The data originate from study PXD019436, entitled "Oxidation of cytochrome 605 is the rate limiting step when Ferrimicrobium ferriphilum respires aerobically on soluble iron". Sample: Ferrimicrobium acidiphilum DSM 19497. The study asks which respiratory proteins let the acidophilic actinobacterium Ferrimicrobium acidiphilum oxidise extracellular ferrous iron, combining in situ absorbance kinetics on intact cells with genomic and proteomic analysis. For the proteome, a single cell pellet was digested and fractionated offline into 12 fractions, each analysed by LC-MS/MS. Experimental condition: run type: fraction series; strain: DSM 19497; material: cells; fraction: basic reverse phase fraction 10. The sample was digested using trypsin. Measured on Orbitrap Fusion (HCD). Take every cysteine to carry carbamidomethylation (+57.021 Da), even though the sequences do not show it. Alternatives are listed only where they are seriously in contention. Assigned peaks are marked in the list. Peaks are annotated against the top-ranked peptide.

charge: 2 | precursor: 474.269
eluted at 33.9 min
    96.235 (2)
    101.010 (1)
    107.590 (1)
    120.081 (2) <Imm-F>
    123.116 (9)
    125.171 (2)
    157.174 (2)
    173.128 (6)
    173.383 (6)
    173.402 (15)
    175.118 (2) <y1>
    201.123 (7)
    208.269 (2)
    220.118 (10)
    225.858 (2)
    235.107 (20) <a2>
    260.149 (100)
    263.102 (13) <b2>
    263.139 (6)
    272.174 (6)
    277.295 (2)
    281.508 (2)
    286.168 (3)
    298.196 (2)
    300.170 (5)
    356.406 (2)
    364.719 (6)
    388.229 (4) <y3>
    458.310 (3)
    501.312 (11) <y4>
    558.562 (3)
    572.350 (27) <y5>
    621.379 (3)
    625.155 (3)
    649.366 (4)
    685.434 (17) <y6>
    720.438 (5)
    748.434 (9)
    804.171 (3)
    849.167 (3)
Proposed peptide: DFLAINVR 0.99
Mods: none; Bond coverage: 5 of 7; Source protein: 50S ribosomal protein L25 (rplY, A0A0D8FUX0); Residues: 90-97; Species: Ferrimicrobium acidiphilum; Peptide ends: one end was not made by the enzyme